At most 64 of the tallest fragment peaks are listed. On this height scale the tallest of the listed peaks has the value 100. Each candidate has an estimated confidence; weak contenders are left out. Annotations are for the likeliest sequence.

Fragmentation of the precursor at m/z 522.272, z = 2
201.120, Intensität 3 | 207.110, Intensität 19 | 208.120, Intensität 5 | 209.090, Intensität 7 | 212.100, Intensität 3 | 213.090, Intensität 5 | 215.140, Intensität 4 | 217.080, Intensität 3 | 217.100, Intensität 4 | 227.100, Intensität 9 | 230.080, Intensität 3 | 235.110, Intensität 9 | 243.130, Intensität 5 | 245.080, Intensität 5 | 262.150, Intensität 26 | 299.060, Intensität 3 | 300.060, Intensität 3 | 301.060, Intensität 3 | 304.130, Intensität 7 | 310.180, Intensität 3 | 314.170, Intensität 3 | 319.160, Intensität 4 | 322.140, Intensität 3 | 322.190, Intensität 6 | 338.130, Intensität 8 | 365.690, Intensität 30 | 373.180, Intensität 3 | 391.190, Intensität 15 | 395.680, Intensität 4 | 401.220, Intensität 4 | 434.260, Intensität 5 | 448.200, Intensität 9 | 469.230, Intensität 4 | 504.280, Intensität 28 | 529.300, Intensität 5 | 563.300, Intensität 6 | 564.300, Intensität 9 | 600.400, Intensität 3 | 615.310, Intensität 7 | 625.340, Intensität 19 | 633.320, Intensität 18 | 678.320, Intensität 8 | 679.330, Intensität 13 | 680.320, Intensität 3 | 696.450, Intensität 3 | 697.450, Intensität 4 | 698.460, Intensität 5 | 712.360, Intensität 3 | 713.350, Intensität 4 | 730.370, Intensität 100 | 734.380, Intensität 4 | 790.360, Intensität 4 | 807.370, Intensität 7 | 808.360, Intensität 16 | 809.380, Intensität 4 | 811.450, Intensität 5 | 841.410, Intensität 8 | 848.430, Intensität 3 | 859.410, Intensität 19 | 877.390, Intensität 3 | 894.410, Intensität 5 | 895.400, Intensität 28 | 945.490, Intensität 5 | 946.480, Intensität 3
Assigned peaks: [(262.150, "y2 +SR"), (391.190, "y3 +E"), (504.280, "y4 +L"), (633.320, "y5 +E"), (730.370, "y6 +P"), (365.690, "y6²⁺"), (859.410, "y7 +E"), (314.170, "b3 +ALE"), (373.180, "y3-H2O"), (615.310, "y5-H2O"), (712.360, "y6-H2O"), (713.350, "y6-NH3"), (841.410, "y7-H2O"), (209.090, "int EP-H2O"), (217.080, "int ES"), (227.100, "int EP"), (469.230, "int LEPE")]
Peptide candidates:
1) ALEPELESR: almost certain, 99%
Explained intensity: 50% | Backbone bonds with an ion: 6 of 8 | Protein: Dolichyl-diphosphooligosaccharide--protein glycosyltransferase subunit 1 (Rpn1, P07153) | Location: 70-78 | Precursor neutral mass: 1042.529 Da | Residues the ladder does not order: A1-L2, S8-R9

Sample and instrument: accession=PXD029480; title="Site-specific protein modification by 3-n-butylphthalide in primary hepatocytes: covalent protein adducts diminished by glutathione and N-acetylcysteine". Sample origin: Rattus norvegicus. Protein cleavage by trypsin. Analysis was carried out on Q Exactive HF-X.